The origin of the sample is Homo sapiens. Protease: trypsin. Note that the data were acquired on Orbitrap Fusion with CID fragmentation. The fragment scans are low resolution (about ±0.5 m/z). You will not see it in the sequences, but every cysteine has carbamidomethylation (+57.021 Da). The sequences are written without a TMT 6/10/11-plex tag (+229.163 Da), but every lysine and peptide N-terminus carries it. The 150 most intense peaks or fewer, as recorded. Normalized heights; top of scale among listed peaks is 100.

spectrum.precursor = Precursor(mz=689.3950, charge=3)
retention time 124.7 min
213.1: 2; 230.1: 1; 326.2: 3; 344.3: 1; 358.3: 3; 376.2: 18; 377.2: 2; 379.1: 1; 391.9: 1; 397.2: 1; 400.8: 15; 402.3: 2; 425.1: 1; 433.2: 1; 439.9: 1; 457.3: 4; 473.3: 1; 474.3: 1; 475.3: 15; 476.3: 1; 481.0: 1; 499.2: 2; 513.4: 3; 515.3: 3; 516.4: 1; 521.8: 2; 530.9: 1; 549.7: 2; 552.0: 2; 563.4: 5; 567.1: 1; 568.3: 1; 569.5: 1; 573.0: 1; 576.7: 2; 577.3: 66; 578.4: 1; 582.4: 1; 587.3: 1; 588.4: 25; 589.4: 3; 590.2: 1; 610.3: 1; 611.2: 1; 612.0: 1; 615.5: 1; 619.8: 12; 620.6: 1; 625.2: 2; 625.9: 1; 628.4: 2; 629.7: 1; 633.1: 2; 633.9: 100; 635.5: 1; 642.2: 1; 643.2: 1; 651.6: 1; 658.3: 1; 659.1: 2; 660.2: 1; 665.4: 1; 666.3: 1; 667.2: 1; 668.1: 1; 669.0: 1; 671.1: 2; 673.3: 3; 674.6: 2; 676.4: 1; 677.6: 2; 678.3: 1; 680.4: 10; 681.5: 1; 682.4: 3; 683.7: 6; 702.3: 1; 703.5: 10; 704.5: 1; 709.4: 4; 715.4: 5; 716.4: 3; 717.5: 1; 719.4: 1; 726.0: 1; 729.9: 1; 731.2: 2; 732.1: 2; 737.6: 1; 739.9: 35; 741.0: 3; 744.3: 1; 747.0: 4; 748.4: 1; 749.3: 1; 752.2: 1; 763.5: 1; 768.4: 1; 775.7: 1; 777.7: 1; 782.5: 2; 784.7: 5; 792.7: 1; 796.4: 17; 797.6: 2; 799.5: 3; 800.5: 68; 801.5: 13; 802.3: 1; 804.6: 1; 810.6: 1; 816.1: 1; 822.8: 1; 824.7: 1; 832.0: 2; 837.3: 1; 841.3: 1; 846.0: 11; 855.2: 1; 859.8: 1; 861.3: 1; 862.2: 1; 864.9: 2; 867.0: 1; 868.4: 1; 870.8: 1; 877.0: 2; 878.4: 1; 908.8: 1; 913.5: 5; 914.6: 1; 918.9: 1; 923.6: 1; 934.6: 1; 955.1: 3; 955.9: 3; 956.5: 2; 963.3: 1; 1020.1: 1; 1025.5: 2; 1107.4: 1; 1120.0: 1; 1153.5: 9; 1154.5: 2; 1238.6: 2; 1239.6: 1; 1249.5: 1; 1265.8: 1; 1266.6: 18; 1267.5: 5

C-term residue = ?
Lysine (K).

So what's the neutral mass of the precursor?
The expression (m/z − 1.00728) × 3 evaluates to 2065.163 Da.

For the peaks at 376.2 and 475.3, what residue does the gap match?
The interval measures 99.1 and matches valine (V), residue mass 99.1.

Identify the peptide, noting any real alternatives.
REAEYFQLPDLVK
Confidence: 99%

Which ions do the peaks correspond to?
y1+ = 376.2; y2+ = 475.3; y3+ = 588.4; y4+ = 703.5; y5+ = 800.5; y5++ = 400.8; y6+ = 913.5; b2+ = 515.3; b4+ = 715.4; b6+ = 1025.5; b6++ = 513.4; b7+ = 1153.5; b7++ = 577.3; b8+ = 1266.6; b8++ = 633.9; b9++ = 682.4; b10++ = 739.9; b11++ = 796.4; b12++ = 846.0; y5-H2O+ = 782.5; b9-H2O++ = 673.3; y1+ iso1 = 377.2; y2+ iso1 = 476.3; b2+ iso1 = 516.4; y3+ iso1 = 589.4; y4+ iso1 = 704.5; b4+ iso1 = 716.4; y5+ iso1 = 801.5; y6+ iso1 = 914.6; b7+ iso1 = 1154.5; b8+ iso1 = 1267.5

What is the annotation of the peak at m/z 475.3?
Peak at m/z 475.3, assigned y2+: the last 2 residues (VK), charge 1+.

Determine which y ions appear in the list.
y1, y2, y3, y4, y5 and y6.